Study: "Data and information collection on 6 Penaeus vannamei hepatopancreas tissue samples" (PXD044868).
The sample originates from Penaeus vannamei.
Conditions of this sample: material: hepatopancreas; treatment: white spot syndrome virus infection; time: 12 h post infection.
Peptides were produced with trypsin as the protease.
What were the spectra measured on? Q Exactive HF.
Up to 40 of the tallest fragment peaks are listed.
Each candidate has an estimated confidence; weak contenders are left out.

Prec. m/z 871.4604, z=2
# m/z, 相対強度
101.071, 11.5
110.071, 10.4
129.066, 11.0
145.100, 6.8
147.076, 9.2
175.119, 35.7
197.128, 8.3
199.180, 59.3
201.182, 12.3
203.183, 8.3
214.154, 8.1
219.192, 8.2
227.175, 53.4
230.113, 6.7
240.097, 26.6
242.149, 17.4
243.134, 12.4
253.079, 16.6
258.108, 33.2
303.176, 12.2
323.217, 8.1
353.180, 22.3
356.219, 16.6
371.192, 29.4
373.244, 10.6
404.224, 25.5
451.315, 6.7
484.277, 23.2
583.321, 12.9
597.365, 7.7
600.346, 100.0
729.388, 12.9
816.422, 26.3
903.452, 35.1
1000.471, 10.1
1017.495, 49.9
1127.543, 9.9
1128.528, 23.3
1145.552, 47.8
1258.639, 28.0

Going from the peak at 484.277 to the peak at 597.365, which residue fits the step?
The spacing of 113.088 matches leucine or isoleucine (L/I), whose residue mass is 113.084.

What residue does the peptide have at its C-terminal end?
Arginine, i.e. R.

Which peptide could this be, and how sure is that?
LLEQLQNSSEPVTQR, probability 0.99

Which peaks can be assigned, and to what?
Imm-Q = 101.071, y1 = 175.119, internal PV = 197.128, a2 = 199.180, internal QL-CO = 214.154, b2 = 227.175, internal TQ = 230.113, internal EQ-H2O = 240.097, internal QL = 242.149, internal LE = 243.134, internal EQ = 258.108, y2 = 303.176, internal LEQ-H2O = 353.180, b3 = 356.219, internal LEQ = 371.192, y3 = 404.224, b4 = 484.277, y5-NH3 = 583.321, b5 = 597.365, y5 = 600.346, y6 = 729.388, y7 = 816.422, y8 = 903.452, y9-NH3 = 1000.471, y9 = 1017.495, y10-H2O = 1127.543, y10-NH3 = 1128.528, y10 = 1145.552, y11 = 1258.639